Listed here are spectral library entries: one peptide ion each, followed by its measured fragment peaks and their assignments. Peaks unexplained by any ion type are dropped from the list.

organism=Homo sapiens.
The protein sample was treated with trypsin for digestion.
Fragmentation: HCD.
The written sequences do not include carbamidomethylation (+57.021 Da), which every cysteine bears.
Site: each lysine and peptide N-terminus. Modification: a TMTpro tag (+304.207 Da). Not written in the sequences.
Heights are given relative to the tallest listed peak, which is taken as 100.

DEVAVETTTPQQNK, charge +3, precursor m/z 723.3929
    m/z:226.118 intensity:26 id:int PQ
    m/z:305.215 intensity:18 id:tag ion
    m/z:420.243 intensity:11 id:b1+
    m/z:451.257 intensity:8 id:y5-NH3++
    m/z:451.320 intensity:37 id:y1+
    m/z:459.770 intensity:10 id:y5++
    m/z:549.284 intensity:16 id:b2+
    m/z:565.364 intensity:25 id:y2+
    m/z:648.353 intensity:35 id:b3+
    m/z:676.394 intensity:13 id:y3-NH3+
    m/z:693.420 intensity:23 id:y3+
    m/z:719.389 intensity:100 id:b4+
    m/z:804.453 intensity:8 id:y4-NH3+
    m/z:818.458 intensity:44 id:b5+
    m/z:918.531 intensity:37 id:y5+
    m/z:947.500 intensity:26 id:b6+
    m/z:1030.538 intensity:8 id:b7-H2O+
Certainty: near certain, 99%

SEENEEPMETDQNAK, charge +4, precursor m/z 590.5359
    m/z:201.105 intensity:42 id:int PM-CO
    m/z:226.082 intensity:20 id:int EN-H2O
    m/z:229.100 intensity:38 id:int PM
    m/z:244.093 intensity:19 id:int EN
    m/z:261.090 intensity:18 id:int ME
    m/z:305.215 intensity:27 id:tag ion
    m/z:358.143 intensity:40 id:int EPM
    m/z:364.253 intensity:8 id:a1+
    m/z:392.248 intensity:25 id:b1+
    m/z:451.321 intensity:100 id:y1+
    m/z:503.279 intensity:8 id:b2-H2O+
    m/z:521.290 intensity:60 id:b2+
    m/z:522.358 intensity:49 id:y2+
    m/z:574.219 intensity:15 id:int PMETD
    m/z:619.371 intensity:15 id:y3-NH3+
    m/z:622.338 intensity:19 id:a3+
    m/z:636.398 intensity:27 id:y3+
    m/z:650.332 intensity:71 id:b3+
    m/z:702.278 intensity:9 id:int PMETDQ
    m/z:736.380 intensity:7 id:a4+
    m/z:747.351 intensity:9 id:b4-NH3+
    m/z:747.433 intensity:11 id:y4-NH3+
    m/z:764.375 intensity:69 id:b4+
    m/z:865.422 intensity:12 id:a5+
    m/z:879.490 intensity:10 id:y5+
    m/z:893.417 intensity:37 id:b5+
    m/z:1022.458 intensity:31 id:b6+
Certainty: near certain, 99%

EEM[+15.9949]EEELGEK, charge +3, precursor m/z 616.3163
    m/z:305.216 intensity:27 id:tag ion
    m/z:434.256 intensity:100 id:b1+
    m/z:451.321 intensity:87 id:y1+
    m/z:563.301 intensity:56 id:b2+
    m/z:580.363 intensity:24 id:y2+
    m/z:637.385 intensity:98 id:y3+
    m/z:710.336 intensity:40 id:b3+
    m/z:750.467 intensity:15 id:y4+
    m/z:775.380 intensity:14 id:b4-CH4SO+
    m/z:839.381 intensity:29 id:b4+
    m/z:1097.466 intensity:14 id:b6+
Certainty: near certain, 99%

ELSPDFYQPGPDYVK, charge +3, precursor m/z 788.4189
    m/z:120.081 intensity:77 id:imm. F
    m/z:136.075 intensity:75 id:imm. Y
    m/z:155.081 intensity:15 id:int PG
    m/z:213.086 intensity:44 id:int PD
    m/z:270.107 intensity:26 id:int GPD
    m/z:283.143 intensity:8 id:int QPG
    m/z:305.215 intensity:12 id:tag ion
    m/z:360.155 intensity:8 id:int PDF
    m/z:367.161 intensity:22 id:int PGPD
    m/z:376.150 intensity:13 id:int PDY
    m/z:434.258 intensity:31 id:b1+
    m/z:451.321 intensity:100 id:y1+
    m/z:463.270 intensity:9 id:y5++
    m/z:540.307 intensity:22 id:y7++
    m/z:540.809 intensity:22 id:y7++ isotope
    m/z:547.343 intensity:24 id:b2+
    m/z:550.389 intensity:33 id:y2+
    m/z:616.365 intensity:15 id:b3-H2O+
    m/z:634.372 intensity:85 id:b3+
    m/z:713.451 intensity:37 id:y3+
    m/z:828.484 intensity:11 id:y4+
    m/z:846.451 intensity:93 id:b5+
    m/z:925.529 intensity:18 id:y5+
    m/z:965.528 intensity:7 id:y6-NH3+
    m/z:966.533 intensity:7 id:y6-NH3+ isotope
    m/z:982.556 intensity:12 id:y6+
    m/z:993.526 intensity:27 id:b6+
    m/z:994.528 intensity:30 id:b6+ isotope
    m/z:1079.601 intensity:36 id:y7+
    m/z:1156.587 intensity:18 id:b7+
Certainty: near certain, 99%

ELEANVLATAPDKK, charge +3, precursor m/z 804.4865
    m/z:186.087 intensity:14 id:int AN
    m/z:305.216 intensity:29 id:tag ion
    m/z:434.259 intensity:37 id:b1+
    m/z:442.316 intensity:13 id:y2++
    m/z:451.321 intensity:42 id:y1+
    m/z:547.343 intensity:26 id:b2+
    m/z:548.353 intensity:37 id:y4++
    m/z:676.385 intensity:54 id:b3+
    m/z:747.422 intensity:42 id:b4+
    m/z:861.465 intensity:100 id:b5+
    m/z:883.625 intensity:18 id:y2+
    m/z:960.533 intensity:54 id:b6+
    m/z:1073.618 intensity:23 id:b7+
    m/z:1095.705 intensity:56 id:y4+
    m/z:1144.653 intensity:14 id:b8+
    m/z:1145.657 intensity:15 id:b8+ isotope
    m/z:1166.741 intensity:14 id:y5+
    m/z:1167.744 intensity:14 id:y5+ isotope
    m/z:1267.791 intensity:10 id:y6+
    m/z:1268.796 intensity:16 id:y6+ isotope
    m/z:1338.826 intensity:12 id:y7+
    m/z:1339.828 intensity:17 id:y7+ isotope
Certainty: near certain, 99%